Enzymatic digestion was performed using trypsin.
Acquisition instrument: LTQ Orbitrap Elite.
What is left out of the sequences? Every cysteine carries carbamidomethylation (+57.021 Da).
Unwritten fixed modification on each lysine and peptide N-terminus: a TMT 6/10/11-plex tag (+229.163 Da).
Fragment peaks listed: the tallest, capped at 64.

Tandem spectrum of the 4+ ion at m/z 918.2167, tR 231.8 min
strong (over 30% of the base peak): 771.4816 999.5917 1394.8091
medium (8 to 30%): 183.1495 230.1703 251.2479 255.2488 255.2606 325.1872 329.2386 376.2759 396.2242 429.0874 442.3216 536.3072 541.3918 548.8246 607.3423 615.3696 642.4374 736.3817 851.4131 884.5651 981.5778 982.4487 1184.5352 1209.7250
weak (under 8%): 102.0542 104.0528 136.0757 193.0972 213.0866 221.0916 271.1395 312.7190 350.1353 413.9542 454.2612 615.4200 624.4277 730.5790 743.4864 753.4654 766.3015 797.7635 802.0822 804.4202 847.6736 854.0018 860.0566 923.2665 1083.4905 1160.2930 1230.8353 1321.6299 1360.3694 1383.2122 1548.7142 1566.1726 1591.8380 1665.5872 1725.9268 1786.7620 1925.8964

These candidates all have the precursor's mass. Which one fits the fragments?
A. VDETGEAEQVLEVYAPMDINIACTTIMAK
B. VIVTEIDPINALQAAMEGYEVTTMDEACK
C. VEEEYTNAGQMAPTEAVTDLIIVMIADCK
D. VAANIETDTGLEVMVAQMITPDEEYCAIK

Chosen: B (VIVTEIDPINALQAAMEGYEVTTMDEACK).

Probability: 99%
Fragment matches: 376.2759 y1; 536.3072 y2; 607.3423 y3; 736.3817 y4; 851.4131 y5; 982.4487 y6; 1083.4905 y7; 329.2386 b1; 442.3216 b2; 541.3918 b3; 642.4374 b4; 771.4816 b5; 884.5651 b6; 999.5917 b7; 1209.7250 b9; 1394.8091 b11; 624.4277 b4-18; 753.4654 b5-18; 981.5778 b7-18; 743.4864 a5; 193.0972 GY-28 internal; 213.0866 DP internal; 221.0916 GY internal; 271.1395 QAA internal; 325.1872 PIN internal; 350.1353 EGY internal; 396.2242 PINA internal; 102.0542 imm(E); 104.0528 imm(M); 136.0757 imm(Y); 230.1703 tag ion